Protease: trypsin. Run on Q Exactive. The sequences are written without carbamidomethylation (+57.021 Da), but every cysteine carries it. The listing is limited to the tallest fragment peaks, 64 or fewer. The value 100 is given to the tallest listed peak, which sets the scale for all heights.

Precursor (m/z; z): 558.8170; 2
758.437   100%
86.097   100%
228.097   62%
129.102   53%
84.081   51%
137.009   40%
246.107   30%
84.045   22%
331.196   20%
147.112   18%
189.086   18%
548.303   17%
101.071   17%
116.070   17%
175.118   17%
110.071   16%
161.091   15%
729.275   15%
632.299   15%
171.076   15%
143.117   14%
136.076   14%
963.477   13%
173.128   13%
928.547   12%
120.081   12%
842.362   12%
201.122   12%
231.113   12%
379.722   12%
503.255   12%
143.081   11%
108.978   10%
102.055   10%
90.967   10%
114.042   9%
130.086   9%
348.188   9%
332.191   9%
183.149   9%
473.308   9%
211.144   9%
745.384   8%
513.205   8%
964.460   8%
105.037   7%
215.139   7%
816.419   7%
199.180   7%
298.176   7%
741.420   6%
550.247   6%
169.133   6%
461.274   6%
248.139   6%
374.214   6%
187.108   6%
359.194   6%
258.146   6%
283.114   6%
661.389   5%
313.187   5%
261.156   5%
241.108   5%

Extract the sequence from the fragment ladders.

Taking the precursor at m/z 558.8170 with its charge of 2+, we get a neutral mass of 1115.619 Da.

y series, C-terminal end first, starting from the mass of water plus a proton (19.018):
y1 147.112: +128.094 = K
y2 261.156: +114.044 = N
y3 348.188: +87.032 = S
y4 461.274: +113.086 = L/I
y5 548.303: +87.029 = S
y6 661.389: +113.086 = L/I
y7 758.437: +97.048 = P
y9 928.547: +170.110 = possibly A + V, or G + L/I
Going from the last y ion to the whole peptide (MH+): 188.08 = possibly G + M, or S + T

b ladder (N-terminus first), start = proton (1.007):
b2 189.086: +188.079 = possibly G + M, or S + T
b3 246.107: +57.021 = G
b4 359.194: +113.087 = L/I

Partial sequence: [188.079]GLPLSLSNK. L is written for L/I.

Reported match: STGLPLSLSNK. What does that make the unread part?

188.079: ST, 188.080 by calculation
Its calculated mass is 1115.619 Da, and the precursor gives 1115.619.

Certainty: 0.99
Assignments:
147.112  y1 +K
261.156  y2 +N
348.188  y3 +S
461.274  y4 +L
548.303  y5 +S
661.389  y6 +L
331.196  y6++
758.437  y7 +P
379.722  y7++
928.547  y9 +GL
189.086  b2 +ST
246.107  b3 +G
359.194  b4 +L
129.102  y1-H2O
130.086  y1-NH3
741.420  y7-NH3
171.076  b2-H2O
228.097  b3-H2O
161.091  a2
173.128  internal LS-CO
183.149  internal LP-CO
201.122  internal LS
211.144  internal LP
298.176  internal PLS
84.081  immonium K-NH3
86.097  immonium L/I